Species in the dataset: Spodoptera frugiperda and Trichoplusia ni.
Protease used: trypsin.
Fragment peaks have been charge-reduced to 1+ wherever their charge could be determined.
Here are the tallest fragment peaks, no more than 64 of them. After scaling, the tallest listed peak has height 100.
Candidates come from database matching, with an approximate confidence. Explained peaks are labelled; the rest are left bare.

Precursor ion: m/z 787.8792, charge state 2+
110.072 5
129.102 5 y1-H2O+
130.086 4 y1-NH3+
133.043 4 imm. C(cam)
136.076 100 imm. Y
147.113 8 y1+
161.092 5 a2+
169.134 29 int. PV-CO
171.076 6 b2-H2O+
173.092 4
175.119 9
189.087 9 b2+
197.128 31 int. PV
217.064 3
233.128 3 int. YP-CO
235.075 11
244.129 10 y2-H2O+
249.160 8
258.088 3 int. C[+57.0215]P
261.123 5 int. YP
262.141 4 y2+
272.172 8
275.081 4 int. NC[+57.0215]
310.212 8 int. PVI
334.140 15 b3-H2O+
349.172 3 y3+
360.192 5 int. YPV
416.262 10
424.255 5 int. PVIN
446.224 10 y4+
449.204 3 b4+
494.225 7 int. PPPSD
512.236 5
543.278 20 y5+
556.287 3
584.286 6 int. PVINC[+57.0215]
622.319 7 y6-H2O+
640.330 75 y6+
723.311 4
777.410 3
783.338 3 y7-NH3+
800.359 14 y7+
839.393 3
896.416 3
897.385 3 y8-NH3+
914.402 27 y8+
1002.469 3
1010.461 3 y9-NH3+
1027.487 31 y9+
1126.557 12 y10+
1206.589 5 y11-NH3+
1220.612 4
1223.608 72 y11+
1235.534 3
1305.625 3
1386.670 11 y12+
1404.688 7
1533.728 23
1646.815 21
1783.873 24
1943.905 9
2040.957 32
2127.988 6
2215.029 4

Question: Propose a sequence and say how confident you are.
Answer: TSYPVINC[+57.0215]PPPSDK (prob. 99%)